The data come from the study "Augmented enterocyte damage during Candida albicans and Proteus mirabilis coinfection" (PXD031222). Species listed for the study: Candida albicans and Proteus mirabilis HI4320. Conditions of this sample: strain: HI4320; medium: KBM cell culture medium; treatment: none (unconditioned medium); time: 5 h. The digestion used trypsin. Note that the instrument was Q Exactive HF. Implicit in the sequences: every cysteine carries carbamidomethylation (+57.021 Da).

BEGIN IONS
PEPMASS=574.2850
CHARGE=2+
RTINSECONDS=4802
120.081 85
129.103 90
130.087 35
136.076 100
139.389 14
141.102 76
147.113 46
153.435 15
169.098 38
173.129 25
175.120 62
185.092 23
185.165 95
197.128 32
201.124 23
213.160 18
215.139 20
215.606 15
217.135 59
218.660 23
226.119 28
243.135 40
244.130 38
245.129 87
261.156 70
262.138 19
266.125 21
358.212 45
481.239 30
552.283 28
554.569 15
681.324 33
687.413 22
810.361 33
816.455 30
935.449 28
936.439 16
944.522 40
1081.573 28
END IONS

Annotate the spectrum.
147.113: y1 +K
261.156: y2 +N
481.239: y4 +GY
552.283: y5 +A
681.324: y6 +E
810.361: y7 +E
129.103: y1-H2O
130.087: y1-NH3
244.130: y2-NH3
197.128: a2
136.076: Imm-Y

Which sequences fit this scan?
#1 [-17.0265]-QLLEEAGYNK, 0.99

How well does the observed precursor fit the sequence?
Error -0.2 ppm vs. calculated m/z 574.2851.